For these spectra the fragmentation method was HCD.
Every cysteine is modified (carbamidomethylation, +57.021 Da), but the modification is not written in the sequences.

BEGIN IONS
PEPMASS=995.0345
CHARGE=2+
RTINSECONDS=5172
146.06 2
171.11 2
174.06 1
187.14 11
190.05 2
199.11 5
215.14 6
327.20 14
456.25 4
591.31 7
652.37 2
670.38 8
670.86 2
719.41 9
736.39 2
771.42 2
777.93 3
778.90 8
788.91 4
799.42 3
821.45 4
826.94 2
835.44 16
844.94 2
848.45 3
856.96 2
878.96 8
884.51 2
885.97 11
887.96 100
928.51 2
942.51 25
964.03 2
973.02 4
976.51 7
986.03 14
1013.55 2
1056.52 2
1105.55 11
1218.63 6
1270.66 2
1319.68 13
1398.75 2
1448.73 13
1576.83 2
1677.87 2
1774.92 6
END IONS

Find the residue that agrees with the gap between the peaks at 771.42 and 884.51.
The observed gap, 113.09, agrees with the residue mass of leucine or isoleucine (L/I), 113.08.

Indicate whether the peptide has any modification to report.
No modification to report.

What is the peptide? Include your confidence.
#1 TLPTKETIEQEKRSEIS (confidence 99%)

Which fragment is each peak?
887.96 is y15^2, 942.51 is b16^2, 327.20 is int(PTK), 986.03 is precursor-18^2, 1448.73 is y12, 1319.68 is y11, 187.14 is a2, 1105.55 is y9, 885.97 is b15^2, 719.41 is y6, 670.38 is b6, 878.96 is y15-18^2, 591.31 is y5, 976.51 is y8, 1774.92 is y15, 215.14 is b2, 1218.63 is y10, 199.11 is int(PT), 788.91 is y13^2, 456.25 is int(PTKE), 821.45 is b14^2, 848.45 is y7, 777.93 is b13^2, 652.37 is b6-18, 1677.87 is y14, 1576.83 is y13, 884.51 is b8, 1270.66 is b11, 771.42 is b7, 1013.55 is b9, 1398.75 is b12, 171.11 is int(PT-28)

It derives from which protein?
Thymosin beta-10 (TMSB10, P63313), residues 28 to 44.